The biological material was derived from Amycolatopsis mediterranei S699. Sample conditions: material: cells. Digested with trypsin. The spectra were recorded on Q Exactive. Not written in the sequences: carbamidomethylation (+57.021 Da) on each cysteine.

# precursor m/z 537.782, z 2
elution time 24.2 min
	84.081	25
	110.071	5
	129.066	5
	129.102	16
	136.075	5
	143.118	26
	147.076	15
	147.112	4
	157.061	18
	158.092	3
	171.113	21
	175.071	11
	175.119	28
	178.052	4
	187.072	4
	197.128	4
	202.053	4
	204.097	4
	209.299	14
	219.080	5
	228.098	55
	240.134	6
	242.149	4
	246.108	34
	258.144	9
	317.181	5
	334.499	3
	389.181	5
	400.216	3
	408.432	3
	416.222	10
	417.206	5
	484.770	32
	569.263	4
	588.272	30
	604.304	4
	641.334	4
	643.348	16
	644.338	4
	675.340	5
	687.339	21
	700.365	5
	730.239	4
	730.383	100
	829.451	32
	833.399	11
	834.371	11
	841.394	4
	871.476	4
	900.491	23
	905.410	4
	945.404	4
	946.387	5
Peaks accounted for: y2 +NA 204.097, y4 +PV 400.216, y6 +SR 643.348, y7 +S 730.383, y8 +V 829.451, y9 +A 900.491, b2 +SS 175.071, b3 +A 246.108, b7 675.340, y2-NH3 187.072, b2-H2O 157.061, b3-H2O 228.098, a2 147.076, internal-AV-CO 143.118, internal-AV 171.113, internal-PV 197.128, internal-SAV-H2O 240.134, internal-SAV 258.144
First choice: SSAVSSRPVNA
Reliability: 99%
PTMs: none
Theoretical neutral mass: 1073.5465 Da
Backbone bonds with an ion: 6 of 10
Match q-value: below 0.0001
Protein: PTS system, fructose-specific IIBC component (RAM_22910, A0A9R0NYK5)
Organism: Amycolatopsis mediterranei
Measured neutral mass: 1073.549 Da